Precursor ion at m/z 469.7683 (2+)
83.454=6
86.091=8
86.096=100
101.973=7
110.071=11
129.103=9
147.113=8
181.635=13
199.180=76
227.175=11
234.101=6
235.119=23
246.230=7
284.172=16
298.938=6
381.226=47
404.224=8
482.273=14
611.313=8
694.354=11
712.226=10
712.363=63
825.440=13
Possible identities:
- LLTETPHK (confident)
PTMs: none
Chemical formula: C42H71N11O13
Calculated mass: 937.5233 Da
Matched intensity: 87%
Bond coverage: 7 of 7
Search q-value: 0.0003
Neutral mass: 937.522 Da
Stretches of unproven order: none
Ions assigned:
- 86.096: imm L/I
- 110.071: imm H
- 129.103: y1-H2O
- 147.113: y1
- 199.180: a2
- 227.175: b2
- 235.119: internal-PH
- 284.172: y2
- 381.226: y3
- 404.224: y7-H2O++
- 482.273: y4
- 611.313: y5
- 694.354: y6-H2O
- 712.363: y6
- 825.440: y7

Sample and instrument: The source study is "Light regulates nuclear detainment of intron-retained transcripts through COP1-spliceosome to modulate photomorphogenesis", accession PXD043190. Taxonomy: Arabidopsis thaliana. Conditions of this sample: genotype: DCS2 overexpression (YFP tag); treatment: immunoprecipitation bait DCS2 (YFP tag). The proteins underwent trypsin digestion. Acquired on Orbitrap Fusion with HCD.